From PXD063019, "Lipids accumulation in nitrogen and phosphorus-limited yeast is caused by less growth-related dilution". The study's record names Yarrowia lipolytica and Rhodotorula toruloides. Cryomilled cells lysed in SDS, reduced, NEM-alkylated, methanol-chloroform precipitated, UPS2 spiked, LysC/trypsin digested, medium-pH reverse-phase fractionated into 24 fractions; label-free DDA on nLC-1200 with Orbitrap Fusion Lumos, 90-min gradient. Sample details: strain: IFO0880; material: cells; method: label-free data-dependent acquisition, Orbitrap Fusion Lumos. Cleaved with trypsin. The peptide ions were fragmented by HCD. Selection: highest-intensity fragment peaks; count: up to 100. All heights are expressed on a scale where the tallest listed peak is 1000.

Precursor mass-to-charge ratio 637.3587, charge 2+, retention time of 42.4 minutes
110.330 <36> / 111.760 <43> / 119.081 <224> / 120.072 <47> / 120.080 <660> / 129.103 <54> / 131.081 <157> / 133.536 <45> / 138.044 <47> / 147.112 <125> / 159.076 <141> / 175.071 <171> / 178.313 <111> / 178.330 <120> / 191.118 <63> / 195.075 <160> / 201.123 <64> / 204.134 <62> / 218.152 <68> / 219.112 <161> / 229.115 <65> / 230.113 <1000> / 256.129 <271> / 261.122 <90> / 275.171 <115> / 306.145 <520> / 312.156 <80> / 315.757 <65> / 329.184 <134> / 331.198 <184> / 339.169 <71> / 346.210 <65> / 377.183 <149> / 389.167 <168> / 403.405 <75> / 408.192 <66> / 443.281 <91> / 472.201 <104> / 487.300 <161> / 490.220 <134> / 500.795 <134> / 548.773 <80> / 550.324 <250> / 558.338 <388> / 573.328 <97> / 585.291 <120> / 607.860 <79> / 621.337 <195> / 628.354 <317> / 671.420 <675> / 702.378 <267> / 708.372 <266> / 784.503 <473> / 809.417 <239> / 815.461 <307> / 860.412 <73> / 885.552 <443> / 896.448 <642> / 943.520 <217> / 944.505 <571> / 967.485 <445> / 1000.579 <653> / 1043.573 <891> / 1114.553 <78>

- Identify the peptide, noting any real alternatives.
  SSVDTIIARPSK
Conf.: high

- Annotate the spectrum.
  671.420: y6
1000.579: y9
784.503: y7
885.552: y8
558.338: y5
628.354: prec-H2O^2
256.129: b3-H2O
550.324: y10^2
943.520: b9
331.198: y3
175.071: b2
389.167: b4
487.300: y4
500.795: y9^2
490.220: b5
147.112: y1
585.291: b6-H2O
472.201: b5-H2O
443.281: y8^2
129.103: y1-H2O